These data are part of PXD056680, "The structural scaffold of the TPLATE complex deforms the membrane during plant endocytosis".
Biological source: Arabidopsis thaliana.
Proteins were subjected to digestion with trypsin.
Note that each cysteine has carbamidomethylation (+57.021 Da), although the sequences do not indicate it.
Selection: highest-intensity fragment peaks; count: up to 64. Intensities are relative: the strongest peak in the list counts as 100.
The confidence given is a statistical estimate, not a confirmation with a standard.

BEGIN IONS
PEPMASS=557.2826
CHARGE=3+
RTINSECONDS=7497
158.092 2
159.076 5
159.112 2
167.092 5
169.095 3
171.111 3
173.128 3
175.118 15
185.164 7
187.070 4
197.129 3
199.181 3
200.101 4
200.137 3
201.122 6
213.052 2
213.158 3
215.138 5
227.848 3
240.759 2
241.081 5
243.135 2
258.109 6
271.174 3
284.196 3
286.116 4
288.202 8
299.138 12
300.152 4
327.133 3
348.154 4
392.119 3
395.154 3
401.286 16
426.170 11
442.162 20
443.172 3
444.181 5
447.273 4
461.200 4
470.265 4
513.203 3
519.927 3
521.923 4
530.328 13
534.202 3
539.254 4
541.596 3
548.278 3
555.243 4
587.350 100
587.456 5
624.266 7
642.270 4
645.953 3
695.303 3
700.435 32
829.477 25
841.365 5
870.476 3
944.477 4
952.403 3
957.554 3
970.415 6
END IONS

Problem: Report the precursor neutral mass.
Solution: Taking the proton mass 1.00728 off the m/z and then multiplying by 3 gives 1668.826 Da.

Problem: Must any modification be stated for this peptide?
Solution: No, nothing to report.

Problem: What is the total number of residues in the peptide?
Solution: Residue count: 14.

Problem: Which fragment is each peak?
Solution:
- 175.12: y1 +R
- 288.20: y2 +I
- 401.29: y3 +L
- 530.33: y4 +E
- 587.35: y5 +G
- 700.44: y6 +L
- 829.48: y7 +E
- 327.13: b2 +YY
- 442.16: b3 +D
- 555.24: b4 +L
- 642.27: b5 +S
- 841.37: b7 +AQ
- 970.42: b8 +E
- 158.09: y1-17
- 271.17: y2-17
- 470.27: y8-18^2
- 624.27: b5-18
- 695.30: b6-18
- 952.40: b8-18
- 299.14: a2
- 159.08: SA internal
- 171.11: LG internal
- 173.13: LS-28 internal
- 187.07: GE internal
- 200.10: AQ internal
- 201.12: LS internal
- 215.14: EL-28 internal
- 243.14: EL internal
- 258.11: QE internal
- 300.15: ELG internal

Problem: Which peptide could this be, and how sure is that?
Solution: YYDLSAQELGELIR
Probability: 90%

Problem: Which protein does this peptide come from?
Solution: DExH-box ATP-dependent RNA helicase DExH12 (BRR2A, Q9SYP1), residues 1177 to 1190 (not unique: other genes encoding it, 3).

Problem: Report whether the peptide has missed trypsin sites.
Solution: None.